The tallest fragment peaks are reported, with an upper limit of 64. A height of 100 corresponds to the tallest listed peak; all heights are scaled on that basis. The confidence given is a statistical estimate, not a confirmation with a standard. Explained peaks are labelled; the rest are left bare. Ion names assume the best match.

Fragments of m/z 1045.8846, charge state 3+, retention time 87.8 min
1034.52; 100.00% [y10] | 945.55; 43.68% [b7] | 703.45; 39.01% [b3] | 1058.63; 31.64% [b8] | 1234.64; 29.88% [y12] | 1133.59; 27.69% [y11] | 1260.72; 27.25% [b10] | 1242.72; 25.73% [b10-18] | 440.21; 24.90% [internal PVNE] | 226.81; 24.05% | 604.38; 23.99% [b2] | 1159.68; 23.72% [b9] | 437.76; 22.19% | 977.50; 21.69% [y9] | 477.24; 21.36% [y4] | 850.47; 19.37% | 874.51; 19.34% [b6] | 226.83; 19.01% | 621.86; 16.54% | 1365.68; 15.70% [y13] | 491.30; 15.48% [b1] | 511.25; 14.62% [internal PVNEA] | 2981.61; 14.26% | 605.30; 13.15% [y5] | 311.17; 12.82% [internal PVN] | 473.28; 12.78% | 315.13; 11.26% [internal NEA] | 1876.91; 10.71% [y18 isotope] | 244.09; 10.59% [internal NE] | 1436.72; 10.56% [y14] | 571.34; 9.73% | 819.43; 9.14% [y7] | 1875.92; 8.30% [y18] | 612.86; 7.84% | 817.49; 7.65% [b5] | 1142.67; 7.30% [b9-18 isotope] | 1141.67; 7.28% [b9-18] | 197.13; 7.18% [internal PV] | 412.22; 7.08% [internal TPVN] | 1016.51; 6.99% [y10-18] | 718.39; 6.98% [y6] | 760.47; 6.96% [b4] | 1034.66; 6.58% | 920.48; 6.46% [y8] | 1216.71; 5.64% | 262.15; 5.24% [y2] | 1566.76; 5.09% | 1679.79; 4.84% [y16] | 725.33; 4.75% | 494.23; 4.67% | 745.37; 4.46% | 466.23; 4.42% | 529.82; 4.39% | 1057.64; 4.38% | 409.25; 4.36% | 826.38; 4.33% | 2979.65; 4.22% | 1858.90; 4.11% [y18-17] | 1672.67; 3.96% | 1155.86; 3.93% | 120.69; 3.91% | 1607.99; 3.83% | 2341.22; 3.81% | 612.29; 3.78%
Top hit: (tmtpro)-WLVGGGALTTPVNEAMTVGGTTLQSQSR
Probability correct: 99%
Next best: -
Modifications: a TMTpro tag on the N-terminus | Molecular formula: C129[13C]7H224N36[15N]2O44S | Theoretical neutral mass: 3134.6355 Da | Explained intensity: 75% | Precursor neutral mass: 3134.632 Da | Stretches of unproven order: P11-V12, N13-E14, S25-Q26, S27-R28

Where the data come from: The peptides come from proteins digested with trypsin. These spectra were measured on Orbitrap Fusion Lumos.